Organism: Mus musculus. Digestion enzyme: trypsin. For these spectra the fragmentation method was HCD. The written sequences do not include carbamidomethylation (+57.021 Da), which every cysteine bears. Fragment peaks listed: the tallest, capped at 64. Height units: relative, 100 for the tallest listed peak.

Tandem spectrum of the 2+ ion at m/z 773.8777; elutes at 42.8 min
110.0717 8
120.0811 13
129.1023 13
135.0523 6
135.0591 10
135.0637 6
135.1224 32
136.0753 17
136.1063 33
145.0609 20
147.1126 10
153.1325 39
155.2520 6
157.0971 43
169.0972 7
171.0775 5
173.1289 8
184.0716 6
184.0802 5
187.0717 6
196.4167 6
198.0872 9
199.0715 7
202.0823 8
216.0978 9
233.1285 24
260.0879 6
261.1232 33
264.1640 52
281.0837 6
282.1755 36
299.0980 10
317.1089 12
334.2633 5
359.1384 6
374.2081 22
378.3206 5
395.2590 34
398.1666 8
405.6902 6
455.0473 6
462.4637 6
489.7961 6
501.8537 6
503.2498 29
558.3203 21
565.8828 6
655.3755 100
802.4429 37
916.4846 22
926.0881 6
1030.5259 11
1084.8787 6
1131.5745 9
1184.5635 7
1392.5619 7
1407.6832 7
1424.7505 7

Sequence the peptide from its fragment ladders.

A neutral mass of 1545.741 Da follows from the precursor at m/z 773.8777 with charge 2+.

Starting from water plus a proton (19.018), the y series reads from the C-terminus:
y1 153.1325: +134.1147 = K(+6.02)
y2 282.1755: +129.0430 = E
y3 395.2590: +113.0835 = L/I
y4 558.3203: +163.0613 = Y
y5 655.3755: +97.0552 = P
y6 802.4429: +147.0674 = F
y7 916.4846: +114.0417 = N
y8 1030.5259: +114.0413 = N
y9 1131.5745: +101.0486 = T
Spacing between the final y ion and MH+: 415.17 = unidentified residues

So far the sequence reads {415.17}TNNFPYLEK(+6), with masses in place of the unread parts. L = Leu or Ile.

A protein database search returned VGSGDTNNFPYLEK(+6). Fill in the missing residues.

Gap 415.17 -> VGSGD (415.170)
Total: 1545.741 Da calculated, 1545.741 Da from the precursor.

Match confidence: 0.99
Identified fragments: y5 at 655.3755, y2-H2O at 264.1640, b2 at 157.0971, y1 at 153.1325, y6 at 802.4429, y2 at 282.1755, y3 at 395.2590, int PY at 261.1232, y1-NH3 at 136.1063, y1-H2O at 135.1224, int PYLE at 503.2498, int PY-CO at 233.1285, int PYL at 374.2081, y7 at 916.4846, y4 at 558.3203, int GS at 145.0609, imm(Y) at 136.0753, a2 at 129.1023, imm(F) at 120.0811, int GSGD at 317.1089, y8 at 1030.5259, int TN at 216.0978, int TN-H2O at 198.0872, y9 at 1131.5745, int GSG at 202.0823, b5-H2O at 398.1666, int SGD at 260.0879, int GSG-H2O at 184.0716